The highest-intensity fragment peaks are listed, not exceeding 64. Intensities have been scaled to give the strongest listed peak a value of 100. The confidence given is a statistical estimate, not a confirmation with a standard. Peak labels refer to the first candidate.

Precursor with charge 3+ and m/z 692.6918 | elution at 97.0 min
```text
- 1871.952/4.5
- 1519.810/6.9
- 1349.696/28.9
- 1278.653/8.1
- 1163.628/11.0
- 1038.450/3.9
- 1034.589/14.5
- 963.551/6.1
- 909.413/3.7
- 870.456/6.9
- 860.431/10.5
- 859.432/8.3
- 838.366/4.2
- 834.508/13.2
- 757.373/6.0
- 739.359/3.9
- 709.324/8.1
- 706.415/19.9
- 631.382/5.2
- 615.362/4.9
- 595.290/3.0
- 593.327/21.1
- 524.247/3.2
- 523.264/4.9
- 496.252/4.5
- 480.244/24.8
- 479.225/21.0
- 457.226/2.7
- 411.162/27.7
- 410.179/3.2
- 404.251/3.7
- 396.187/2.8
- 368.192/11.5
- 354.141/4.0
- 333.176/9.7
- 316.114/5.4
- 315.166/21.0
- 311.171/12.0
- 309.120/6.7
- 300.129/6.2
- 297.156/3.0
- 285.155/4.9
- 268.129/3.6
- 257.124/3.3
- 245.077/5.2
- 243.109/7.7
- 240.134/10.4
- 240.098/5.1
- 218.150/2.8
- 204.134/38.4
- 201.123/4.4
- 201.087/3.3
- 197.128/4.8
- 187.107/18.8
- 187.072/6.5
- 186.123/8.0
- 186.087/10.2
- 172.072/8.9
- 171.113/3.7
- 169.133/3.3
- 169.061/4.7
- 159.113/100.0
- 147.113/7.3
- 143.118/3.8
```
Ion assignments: 147.113 (y_1 +K), 204.134 (y_2 +G), 333.176 (y_3 +E), 480.244 (y_4 +F), 593.327 (y_5 +L), 706.415 (y_6 +L), 834.508 (y_7 +K), 963.551 (y_8 +E), 1034.589 (y_9 +A), 1163.628 (y_10 +E), 1278.653 (y_11 +D), 1349.696 (y_12 +A), 1519.810 (y_14 +GI), 187.107 (b_2 +SV), 315.166 (b_3 +Q), 186.123 (y_2-H2O), 1871.952 (y_18-H2O), 297.156 (b_3-H2O), 159.113 (a_2), 143.118 (int(GI-CO)), 171.113 (int(GI)), 172.072 (int(NG)), 186.087 (int(QG)), 187.072 (int(AD)), 201.087 (int(EA)), 243.109 (int(GAN)), 245.077 (int(DE)), 257.124 (int(QGA)), 285.155 (int(VQG)), 300.129 (int(GANG)), 316.114 (int(ADE))
Candidate: SVQGANGIADEAEKLLFEGK
Certainty: confident, 99%
Close rivals: none
Formula: C90H146N24O32 | Monoisotopic mass: 2075.0535 Da | Error: +0.0 ppm | Share of listed intensity explained: 67% | Protein match: Putative ABC transporter substrate-binding lipoprotein yhfQ (BG04_3167, A0A0B6AF84) | Organism: Priestia megaterium | Neutral mass: 2075.054 Da

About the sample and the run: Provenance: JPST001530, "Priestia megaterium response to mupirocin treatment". Species: Priestia megaterium NBRC 15308 = ATCC 14581. Recorded for this sample: strain: NBRC 15308 (ATCC 14581). Protease used: trypsin. Spectra from Q Exactive.